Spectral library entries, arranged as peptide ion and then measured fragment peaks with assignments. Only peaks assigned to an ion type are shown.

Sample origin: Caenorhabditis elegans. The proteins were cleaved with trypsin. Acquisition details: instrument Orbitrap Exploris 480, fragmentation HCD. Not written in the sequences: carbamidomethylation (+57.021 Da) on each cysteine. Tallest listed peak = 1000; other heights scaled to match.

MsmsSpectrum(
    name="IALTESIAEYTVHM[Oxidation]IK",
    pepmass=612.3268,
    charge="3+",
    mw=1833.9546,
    mz_array=np.array([129.102,130.085,136.075,147.112,157.132,185.127,407.224,544.285,728.404,744.400,769.378,825.915,907.467,1036.518,1043.544,1107.552,1220.640]),
    intensity_array=np.array([225,171,331,161,786,1000,214,220,139,136,225,147,233,261,133,428,178]),
    annotation=["y1-H2O","y1-NH3","imm(Y)","y1","a2","b2","y3","y4","b7","y6","y13^2","y14^2","y7","y8","y9-CH4SO","y9","y10"]
)
Estimated probability: 0.99

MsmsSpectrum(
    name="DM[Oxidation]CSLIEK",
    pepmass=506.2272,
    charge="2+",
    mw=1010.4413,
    mz_array=np.array([129.101,130.086,133.042,147.112,199.070,258.142,263.068,276.154,343.142,361.152,389.238,423.100,474.229,492.120,502.321,510.125,589.351,605.201,732.362,749.381]),
    intensity_array=np.array([607,364,98,573,211,353,298,386,76,250,178,89,399,59,99,66,462,68,66,1000]),
    annotation=["y1-H2O","y1-NH3","imm(C(cam))","y1","b2-CH4SO","y2-H2O","b2","y2","int. CSL-H2O","int. CSL","y3","b3","prec-CH4SO^2","b4-H2O","y4","b4","y5","b5-H2O","y6-NH3","y6"]
)
Estimated probability: 0.99

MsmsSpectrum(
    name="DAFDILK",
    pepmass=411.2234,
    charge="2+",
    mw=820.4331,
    mz_array=np.array([120.080,129.101,130.086,147.112,159.076,187.071,201.122,229.119,242.185,260.196,263.101,318.190,334.142,373.280,376.184,449.163,488.304,635.373,706.415]),
    intensity_array=np.array([337,100,98,211,1000,220,49,42,41,230,76,25,24,115,209,39,301,504,33]),
    annotation=["imm(F)","y1-H2O","y1-NH3","y1","a2","b2","int. DI-CO","int. DI","y2-H2O","y2","int. FD","y5^2","b3","y3","int. FDI","b4","y4","y5","y6"]
)
Estimated probability: 0.99